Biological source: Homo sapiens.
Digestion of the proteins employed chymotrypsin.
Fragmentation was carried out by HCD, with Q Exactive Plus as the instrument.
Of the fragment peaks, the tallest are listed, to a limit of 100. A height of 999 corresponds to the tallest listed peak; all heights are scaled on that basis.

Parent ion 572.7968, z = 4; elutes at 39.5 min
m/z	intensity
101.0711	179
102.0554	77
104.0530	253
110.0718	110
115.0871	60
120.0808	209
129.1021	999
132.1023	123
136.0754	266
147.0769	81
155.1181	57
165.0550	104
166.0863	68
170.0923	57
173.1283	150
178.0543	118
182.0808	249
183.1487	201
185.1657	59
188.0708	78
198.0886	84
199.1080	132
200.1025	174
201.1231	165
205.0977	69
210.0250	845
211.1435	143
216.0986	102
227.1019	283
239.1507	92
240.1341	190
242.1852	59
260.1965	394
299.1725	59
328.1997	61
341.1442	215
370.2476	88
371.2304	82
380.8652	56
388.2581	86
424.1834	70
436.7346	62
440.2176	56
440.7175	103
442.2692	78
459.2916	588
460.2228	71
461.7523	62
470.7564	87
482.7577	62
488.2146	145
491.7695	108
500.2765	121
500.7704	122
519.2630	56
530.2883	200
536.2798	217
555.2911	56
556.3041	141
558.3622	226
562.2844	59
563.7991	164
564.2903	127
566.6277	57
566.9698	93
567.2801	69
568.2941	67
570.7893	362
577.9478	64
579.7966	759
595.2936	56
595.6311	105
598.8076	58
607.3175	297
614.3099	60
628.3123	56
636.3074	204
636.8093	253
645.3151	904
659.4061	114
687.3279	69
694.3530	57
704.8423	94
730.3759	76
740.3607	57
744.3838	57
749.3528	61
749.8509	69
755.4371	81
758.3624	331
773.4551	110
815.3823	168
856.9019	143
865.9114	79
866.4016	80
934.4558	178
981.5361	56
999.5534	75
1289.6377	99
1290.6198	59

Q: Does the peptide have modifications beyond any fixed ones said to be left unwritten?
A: None to report.

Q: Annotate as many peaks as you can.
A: [(132.1023, "y1"), (260.1965, "y2"), (388.2581, "y3"), (459.2916, "y4"), (558.3622, "y5"), (659.4061, "y6"), (773.4551, "y7"), (999.5534, "y9"), (500.2765, "y9(2+)"), (129.1021, "b2(2+)"), (436.7346, "b7(2+)"), (500.7704, "b8(2+)"), (536.2798, "b9(2+)"), (579.7966, "b10(2+)"), (1289.6377, "b11"), (645.3151, "b11(2+)"), (758.3624, "b13(2+)"), (815.3823, "b14(2+)"), (865.9114, "b15(2+)"), (242.1852, "y2-H2O"), (370.2476, "y3-H2O"), (371.2304, "y3-NH3"), (442.2692, "y4-NH3"), (755.4371, "y7-H2O"), (981.5361, "y9-H2O"), (491.7695, "y9-NH3(2+)"), (570.7893, "b10-H2O(2+)"), (636.3074, "b11-H2O(2+)"), (636.8093, "b11-NH3(2+)"), (749.3528, "b13-H2O(2+)"), (749.8509, "b13-NH3(2+)"), (856.9019, "b15-H2O(2+)"), (568.2941, "parent-H2O(4+)"), (173.1283, "int. TV-CO"), (198.0886, "int. NT-H2O"), (199.1080, "int. PE-CO"), (200.1025, "int. QA"), (201.1231, "int. TV"), (216.0986, "int. NT"), (227.1019, "int. PE"), (299.1725, "int. VAQ"), (328.1997, "int. AQK"), (341.1442, "int. PEN"), (101.0711, "imm(Q)"), (102.0554, "imm(E)"), (104.0530, "imm(M)")]

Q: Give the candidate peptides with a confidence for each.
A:
1. KKERNTDQASMPENTVAQKL	0.99

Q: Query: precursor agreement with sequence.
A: The calculated m/z is 572.7970, so the error is -0.4 ppm.

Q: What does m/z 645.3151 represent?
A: The ion at m/z 645.3151 is b11(2+), corresponding to the first 11 residues (KKERNTDQASM), charge 2+.

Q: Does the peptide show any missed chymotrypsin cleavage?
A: Count: 0.

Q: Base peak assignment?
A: m/z 129.1021 is due to b2(2+), that is, the first 2 residues (KK), charge 2+.